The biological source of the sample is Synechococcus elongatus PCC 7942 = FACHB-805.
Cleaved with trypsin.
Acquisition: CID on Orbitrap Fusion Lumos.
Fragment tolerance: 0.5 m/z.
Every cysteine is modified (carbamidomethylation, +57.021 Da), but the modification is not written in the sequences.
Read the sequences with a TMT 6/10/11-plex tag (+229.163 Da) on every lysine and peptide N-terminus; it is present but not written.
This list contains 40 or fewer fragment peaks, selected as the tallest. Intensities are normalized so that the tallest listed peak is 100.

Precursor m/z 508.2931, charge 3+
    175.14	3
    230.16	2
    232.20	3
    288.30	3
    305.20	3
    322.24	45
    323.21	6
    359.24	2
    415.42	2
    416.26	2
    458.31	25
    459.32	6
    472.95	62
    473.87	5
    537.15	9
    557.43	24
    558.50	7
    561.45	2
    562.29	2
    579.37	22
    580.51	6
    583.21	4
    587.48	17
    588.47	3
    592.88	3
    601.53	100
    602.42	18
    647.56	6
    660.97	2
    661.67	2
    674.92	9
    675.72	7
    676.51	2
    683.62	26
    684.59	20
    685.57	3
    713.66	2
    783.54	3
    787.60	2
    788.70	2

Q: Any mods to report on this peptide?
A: No, nothing to report.

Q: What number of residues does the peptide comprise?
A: Length: 8 residues.

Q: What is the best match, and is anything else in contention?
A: ELKDQEFR - 0.99

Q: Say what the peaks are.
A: b(6)^2 (601.53), b(4)^2 (472.95), y(2) (322.24), y(4) (579.37), b(5)^2 (537.15), b(7)^2 (674.92), y(4) iso1 (580.51), y(7)^2 (583.21), y(1) (175.14), y(2)-17 (305.20), b(1) (359.24), b(3)^2 (415.42)

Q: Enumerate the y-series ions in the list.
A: y1, y2, y4 and y7.

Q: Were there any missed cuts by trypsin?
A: After K3; 1 in total.